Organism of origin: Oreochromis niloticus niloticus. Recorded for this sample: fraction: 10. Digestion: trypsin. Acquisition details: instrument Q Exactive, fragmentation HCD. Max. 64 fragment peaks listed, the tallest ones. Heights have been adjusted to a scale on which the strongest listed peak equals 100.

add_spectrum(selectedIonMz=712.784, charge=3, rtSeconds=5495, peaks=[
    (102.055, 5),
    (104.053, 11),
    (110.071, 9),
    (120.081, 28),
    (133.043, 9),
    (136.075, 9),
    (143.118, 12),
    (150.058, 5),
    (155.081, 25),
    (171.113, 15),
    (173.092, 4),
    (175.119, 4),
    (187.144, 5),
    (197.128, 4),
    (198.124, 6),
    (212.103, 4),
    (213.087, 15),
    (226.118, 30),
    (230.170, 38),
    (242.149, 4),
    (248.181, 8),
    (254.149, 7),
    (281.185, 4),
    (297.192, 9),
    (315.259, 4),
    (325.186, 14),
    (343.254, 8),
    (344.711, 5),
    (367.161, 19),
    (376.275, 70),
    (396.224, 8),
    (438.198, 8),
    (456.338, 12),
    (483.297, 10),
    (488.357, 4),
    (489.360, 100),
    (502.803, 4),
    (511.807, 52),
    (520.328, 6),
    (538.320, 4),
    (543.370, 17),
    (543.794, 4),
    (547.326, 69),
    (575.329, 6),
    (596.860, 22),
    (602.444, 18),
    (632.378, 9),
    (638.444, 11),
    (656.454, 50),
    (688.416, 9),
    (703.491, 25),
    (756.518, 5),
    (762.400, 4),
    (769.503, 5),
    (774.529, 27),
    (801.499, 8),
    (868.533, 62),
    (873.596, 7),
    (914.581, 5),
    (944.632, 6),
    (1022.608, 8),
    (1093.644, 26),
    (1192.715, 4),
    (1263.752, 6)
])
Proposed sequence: (tmt)-LLSLPDPGAVAVATILK(tmt)
Match confidence: 0.99
Next best: n/a
Modifications: a TMT 6/10/11-plex tag on the N-terminus and a TMT 6/10/11-plex tag on K17; Calculated mass: 2135.3335 Da; Measured neutral mass: 2135.330 Da; Cleavage: one end was not made by the enzyme; Residues whose order the peaks leave open: P5-D6, P7-G8
Matched peaks: 376.275 -> y1, 489.360 -> y2, 602.444 -> y3, 703.491 -> y4, 774.529 -> y5, 873.596 -> y6, 944.632 -> y7, 343.254 -> b1, 456.338 -> b2, 543.370 -> b3, 656.454 -> b4, 868.533 -> b6, 1022.608 -> b8, 1093.644 -> b9, 1192.715 -> b10, 1263.752 -> b11, 756.518 -> y5-H2O, 638.444 -> b4-H2O, 315.259 -> a1, 143.118 -> int AV-CO, 155.081 -> int PG, 171.113 -> int AV, 173.092 -> int AT, 213.087 -> int PD, 226.118 -> int PGA, 242.149 -> int AVA, 325.186 -> int PGAV, 367.161 -> int PDPG, 396.224 -> int PGAVA, 438.198 -> int PDPGA, 230.170 -> whole tag